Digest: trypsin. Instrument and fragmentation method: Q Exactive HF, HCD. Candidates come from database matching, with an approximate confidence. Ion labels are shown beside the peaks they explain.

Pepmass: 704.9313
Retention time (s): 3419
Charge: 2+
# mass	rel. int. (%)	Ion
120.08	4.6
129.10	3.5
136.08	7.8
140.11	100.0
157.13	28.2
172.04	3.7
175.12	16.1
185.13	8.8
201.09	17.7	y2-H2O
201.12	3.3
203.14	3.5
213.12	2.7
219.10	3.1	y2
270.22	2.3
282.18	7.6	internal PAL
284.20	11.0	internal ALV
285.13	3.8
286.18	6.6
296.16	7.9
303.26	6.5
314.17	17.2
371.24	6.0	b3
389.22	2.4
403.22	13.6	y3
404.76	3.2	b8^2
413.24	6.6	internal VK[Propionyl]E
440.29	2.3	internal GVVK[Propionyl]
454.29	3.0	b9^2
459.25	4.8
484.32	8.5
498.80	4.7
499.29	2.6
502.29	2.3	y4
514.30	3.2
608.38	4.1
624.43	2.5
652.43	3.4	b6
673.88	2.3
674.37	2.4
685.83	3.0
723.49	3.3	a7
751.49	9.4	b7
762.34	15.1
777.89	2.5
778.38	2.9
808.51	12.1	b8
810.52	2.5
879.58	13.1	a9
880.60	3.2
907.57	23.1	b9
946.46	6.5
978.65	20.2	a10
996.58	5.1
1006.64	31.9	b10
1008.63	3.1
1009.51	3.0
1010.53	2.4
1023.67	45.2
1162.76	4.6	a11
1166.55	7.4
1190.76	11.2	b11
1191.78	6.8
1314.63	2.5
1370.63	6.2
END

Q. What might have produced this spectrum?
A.
* TLRPALVGVVK[Propionyl]EA 0.90

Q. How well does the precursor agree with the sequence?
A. Taking 704.9298 as the calculated m/z, the error equals +2.2 ppm.

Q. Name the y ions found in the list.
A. y2, y3 and y4.